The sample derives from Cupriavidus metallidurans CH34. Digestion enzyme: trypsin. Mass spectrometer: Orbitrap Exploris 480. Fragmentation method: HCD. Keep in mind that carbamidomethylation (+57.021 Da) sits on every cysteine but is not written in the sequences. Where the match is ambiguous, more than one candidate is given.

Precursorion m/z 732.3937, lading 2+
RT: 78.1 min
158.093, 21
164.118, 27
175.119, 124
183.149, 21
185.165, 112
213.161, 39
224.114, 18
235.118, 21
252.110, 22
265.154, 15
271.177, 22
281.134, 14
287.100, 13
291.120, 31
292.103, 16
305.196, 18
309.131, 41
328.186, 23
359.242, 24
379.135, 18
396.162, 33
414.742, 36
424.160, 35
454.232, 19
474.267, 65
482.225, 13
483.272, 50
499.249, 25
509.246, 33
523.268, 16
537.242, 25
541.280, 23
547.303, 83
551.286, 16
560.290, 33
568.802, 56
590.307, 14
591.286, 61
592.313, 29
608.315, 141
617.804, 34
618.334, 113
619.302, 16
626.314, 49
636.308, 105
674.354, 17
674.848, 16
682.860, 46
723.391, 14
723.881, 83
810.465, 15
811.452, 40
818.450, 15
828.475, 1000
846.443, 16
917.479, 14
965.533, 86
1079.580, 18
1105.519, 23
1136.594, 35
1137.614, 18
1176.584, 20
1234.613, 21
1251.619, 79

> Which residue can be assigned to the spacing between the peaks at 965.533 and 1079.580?
The distance between the peaks is 114.047, which fits the residue mass of asparagine (N), 114.043.

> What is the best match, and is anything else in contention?
VLDGNHPLAGMALR 99%

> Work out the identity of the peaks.
158.093 = y1-17; 175.119 = y1; 185.165 = a2; 213.161 = b2; 224.114 = internal NH-28; 235.118 = internal HP; 252.110 = internal NH; 271.177 = y2-17; 287.100 = internal DGN; 309.131 = internal GNH; 328.186 = b3; 359.242 = y3; 414.742 = y8^2+; 424.160 = internal DGNH; 482.225 = b5-17; 483.272 = y9^2+; 499.249 = b5; 541.280 = internal PLAGMA; 547.303 = y5; 560.290 = y11-17^2+; 568.802 = y11^2+; 608.315 = a6; 617.804 = y12-17^2+; 618.334 = y6; 626.314 = y12^2+; 636.308 = b6; 674.354 = y13-17^2+; 682.860 = y13^2+; 723.391 = precursor-18^2+; 723.881 = precursor-17^2+; 811.452 = y8-17; 818.450 = a8; 828.475 = y8; 846.443 = b8; 917.479 = b9; 965.533 = y9; 1079.580 = y10; 1136.594 = y11; 1176.584 = b12; 1234.613 = y12-17; 1251.619 = y12

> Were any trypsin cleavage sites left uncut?
There are none.

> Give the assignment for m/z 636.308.
The peak at m/z 636.308 comes from b6, that is, the first 6 residues (VLDGNH), charge 1+.